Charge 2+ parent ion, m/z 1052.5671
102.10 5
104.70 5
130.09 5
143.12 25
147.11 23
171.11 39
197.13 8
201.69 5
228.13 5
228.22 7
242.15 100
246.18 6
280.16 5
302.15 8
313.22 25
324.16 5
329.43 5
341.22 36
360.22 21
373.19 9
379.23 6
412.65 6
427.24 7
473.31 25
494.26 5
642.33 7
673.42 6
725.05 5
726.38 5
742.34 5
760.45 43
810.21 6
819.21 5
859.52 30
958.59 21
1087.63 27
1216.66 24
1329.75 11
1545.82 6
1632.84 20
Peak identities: y(1) = 147.11, y(2) = 246.18, y(3) = 360.22, y(4) = 473.31, y(6) = 673.42, y(7) = 760.45, y(8) = 859.52, y(9) = 958.59, y(10) = 1087.63, y(11) = 1216.66, y(12) = 1329.75, y(14) = 1545.82, y(15) = 1632.84, b(2) = 171.11, b(3) = 242.15, b(4) = 341.22, y(1)-NH3 = 130.09, b(7)-H2O = 642.33, a(2) = 143.12, a(4) = 313.22, int(LN) = 228.13, int(AVM) = 302.15
Top candidate: GLAVMSTDLEEVVSSILNVK (prob. 0.99)
Mods: none
Calculated mass: 2103.1133 Da
Precursor mass error: +3.0 ppm
Neutral mass: 2103.120 Da

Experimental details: The sample originates from Homo sapiens. Ejaculated human spermatozoa proteins fractionated and trypsin-digested; shotgun LC-MS/MS on Q Exactive instruments, with targeted LC-SRM and immunohistochemistry validation. Recorded for this sample: material: ejaculated spermatozoa. The sample was digested using trypsin. The method of fragmentation was HCD.